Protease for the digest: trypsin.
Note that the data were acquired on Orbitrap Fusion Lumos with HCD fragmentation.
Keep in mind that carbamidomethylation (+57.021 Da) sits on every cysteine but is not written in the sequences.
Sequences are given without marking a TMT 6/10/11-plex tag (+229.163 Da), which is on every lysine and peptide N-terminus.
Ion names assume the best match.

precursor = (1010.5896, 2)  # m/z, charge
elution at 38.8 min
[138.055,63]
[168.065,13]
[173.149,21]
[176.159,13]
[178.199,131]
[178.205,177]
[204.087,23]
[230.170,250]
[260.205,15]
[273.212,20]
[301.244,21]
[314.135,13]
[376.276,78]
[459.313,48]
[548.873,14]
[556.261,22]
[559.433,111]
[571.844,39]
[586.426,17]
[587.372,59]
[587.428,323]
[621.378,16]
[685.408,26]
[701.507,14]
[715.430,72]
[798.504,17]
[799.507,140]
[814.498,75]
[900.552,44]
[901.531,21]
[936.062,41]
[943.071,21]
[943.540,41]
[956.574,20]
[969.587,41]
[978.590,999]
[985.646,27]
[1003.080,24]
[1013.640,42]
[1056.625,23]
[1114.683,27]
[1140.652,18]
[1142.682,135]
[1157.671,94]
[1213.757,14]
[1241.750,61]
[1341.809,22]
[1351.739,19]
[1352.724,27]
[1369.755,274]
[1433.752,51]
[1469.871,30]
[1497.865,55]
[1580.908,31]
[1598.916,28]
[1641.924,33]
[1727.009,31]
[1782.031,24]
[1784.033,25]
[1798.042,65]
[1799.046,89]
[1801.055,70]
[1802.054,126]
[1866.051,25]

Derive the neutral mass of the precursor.
In daltons, 2019.165, from (m/z − 1.00728) × 2.

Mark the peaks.
y1 +K	376.276
y10	1433.752
b1 +K	587.428
b3 +PD	799.507
b4 +T	900.552
b5 +I	1013.640
b6 +E	1142.682
b6++	571.844
b7 +V	1241.750
b7++	621.378
b8++ +Q	685.408
b9 +Q	1497.865
y2-CH4SO	459.313
y3-CH4SO	587.372
y4-CH4SO	715.430
y5-CH4SO	814.498
y6-CH4SO	943.540
y7-CH4SO	1056.625
y8-CH4SO	1157.671
y10-CH4SO	1369.755
b10-CH4SO	1580.908
a1	559.433
a5	985.646
a6	1114.683
a7	1213.757
a9	1469.871
precursor-CH4SO++	978.590
int(PDT)	314.135
int(PDTIE)	556.261
whole tag	230.170

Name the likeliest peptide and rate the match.
- KPDTIEVQQM(ox)K (very high, 99%)

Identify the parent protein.
Moesin (Msn, P26041), residues 296 to 306; the same sequence is also encoded elsewhere (other genes: 2).

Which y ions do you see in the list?
y1 and y10.

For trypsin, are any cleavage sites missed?
Count: 0.

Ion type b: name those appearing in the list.
b1, b3, b4, b5, b6, b7, b8 and b9.